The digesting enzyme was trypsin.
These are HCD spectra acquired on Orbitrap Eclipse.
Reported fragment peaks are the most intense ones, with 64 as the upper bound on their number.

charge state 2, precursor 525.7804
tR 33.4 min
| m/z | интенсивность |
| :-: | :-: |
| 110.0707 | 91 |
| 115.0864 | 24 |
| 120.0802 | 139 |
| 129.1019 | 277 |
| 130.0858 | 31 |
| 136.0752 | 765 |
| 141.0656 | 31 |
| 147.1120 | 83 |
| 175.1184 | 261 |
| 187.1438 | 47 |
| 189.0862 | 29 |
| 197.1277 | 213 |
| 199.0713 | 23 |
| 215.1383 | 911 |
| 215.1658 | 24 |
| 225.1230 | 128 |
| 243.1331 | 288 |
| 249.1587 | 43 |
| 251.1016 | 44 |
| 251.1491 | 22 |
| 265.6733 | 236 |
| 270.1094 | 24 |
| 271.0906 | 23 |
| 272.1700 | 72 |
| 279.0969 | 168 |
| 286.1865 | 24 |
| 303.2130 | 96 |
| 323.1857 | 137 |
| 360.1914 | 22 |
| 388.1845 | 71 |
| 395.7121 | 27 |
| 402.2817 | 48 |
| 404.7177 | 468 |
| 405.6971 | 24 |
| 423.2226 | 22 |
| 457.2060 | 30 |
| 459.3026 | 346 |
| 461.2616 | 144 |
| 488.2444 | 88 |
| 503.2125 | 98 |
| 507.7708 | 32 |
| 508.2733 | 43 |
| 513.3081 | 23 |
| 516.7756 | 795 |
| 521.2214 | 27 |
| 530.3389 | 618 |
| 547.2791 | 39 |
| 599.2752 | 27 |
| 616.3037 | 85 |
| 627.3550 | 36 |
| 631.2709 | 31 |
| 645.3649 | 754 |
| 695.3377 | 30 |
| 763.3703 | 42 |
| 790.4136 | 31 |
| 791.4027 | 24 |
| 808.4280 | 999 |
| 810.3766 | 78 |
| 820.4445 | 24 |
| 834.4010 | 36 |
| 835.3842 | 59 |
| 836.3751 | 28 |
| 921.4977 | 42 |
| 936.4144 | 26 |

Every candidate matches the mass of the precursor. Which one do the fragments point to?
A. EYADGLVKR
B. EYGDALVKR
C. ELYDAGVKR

ELYDAGVKR, listed as C. The counts of b and y ions that match are 5 for A, 5 for B and 13 for C.

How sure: firm, 99%
Peak identities:
y1 175.1184
y2 303.2130
y3 402.2817
y4 459.3026
y5 530.3389
y5++ 265.6733
y6 645.3649
y6++ 323.1857
y7 808.4280
y7++ 404.7177
y8++ 461.2616
b2 243.1331
b4 521.2214
y2-NH3 286.1865
y5-NH3 513.3081
y6-H2O 627.3550
y7-H2O 790.4136
y7-NH3 791.4027
y7-H2O++ 395.7121
b2-H2O 225.1230
b3-H2O 388.1845
b4-H2O 503.2125
b6-H2O 631.2709
a2 215.1383
p-H2O++ 516.7756
internal YD-CO 251.1016
internal YD 279.0969
Y immonium 136.0752